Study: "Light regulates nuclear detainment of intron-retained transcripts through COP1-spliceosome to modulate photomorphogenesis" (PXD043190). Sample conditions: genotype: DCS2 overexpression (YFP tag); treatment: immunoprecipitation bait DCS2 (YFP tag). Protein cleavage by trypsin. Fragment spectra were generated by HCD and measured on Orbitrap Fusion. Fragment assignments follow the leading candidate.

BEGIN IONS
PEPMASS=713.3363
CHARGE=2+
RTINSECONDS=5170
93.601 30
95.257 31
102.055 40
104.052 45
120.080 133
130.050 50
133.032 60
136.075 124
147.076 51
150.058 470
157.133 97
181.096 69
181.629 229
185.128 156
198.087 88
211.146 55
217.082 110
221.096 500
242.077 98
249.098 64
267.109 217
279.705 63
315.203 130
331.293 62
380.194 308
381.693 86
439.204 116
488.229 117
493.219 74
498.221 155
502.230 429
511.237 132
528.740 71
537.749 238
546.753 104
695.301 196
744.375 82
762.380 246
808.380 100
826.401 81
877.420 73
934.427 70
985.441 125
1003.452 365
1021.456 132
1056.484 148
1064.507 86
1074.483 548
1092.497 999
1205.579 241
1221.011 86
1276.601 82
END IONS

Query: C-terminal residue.
Residue: methionine (M).

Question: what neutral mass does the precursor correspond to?
1424.658 Da [(m/z − 1.00728) × 2].

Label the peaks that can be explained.
mz,ion
150.06,y1 +M
221.10,y2 +A
267.11,b2 +EH
380.19,b3 +I
762.38,b7
381.69,b7++
439.20,b8++ +D
934.43,b9 +G
1021.46,b10 +S
511.24,b10++
1092.50,b11 +A
546.75,b11++
1205.58,b12 +L
249.10,b2-H2O
744.38,b7-H2O
1003.45,b10-H2O
502.23,b10-H2O++
1074.48,b11-H2O
537.75,b11-H2O++
102.06,a1
1064.51,a11
157.13,int. AL-CO
185.13,int. AL
211.15,int. IP
498.22,int. PDGLD
104.05,immonium M

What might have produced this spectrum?
- EHIPDGLDGSALAM - very strong, 99%

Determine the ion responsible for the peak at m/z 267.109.
m/z 267.109 is identified as b2, representing the first 2 residues (EH), charge 1+.

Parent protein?
Nitrate reductase [NADH] 2 (NIA2, P11035), residues 874 to 887; it is shared, with other genes numbering 3.

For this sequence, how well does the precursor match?
The m/z should be 713.3376 in theory, so the error is -1.8 ppm.

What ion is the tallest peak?
The peak at m/z 1092.497 is the ion b11, which here means the first 11 residues (EHIPDGLDGSA), charge 1+.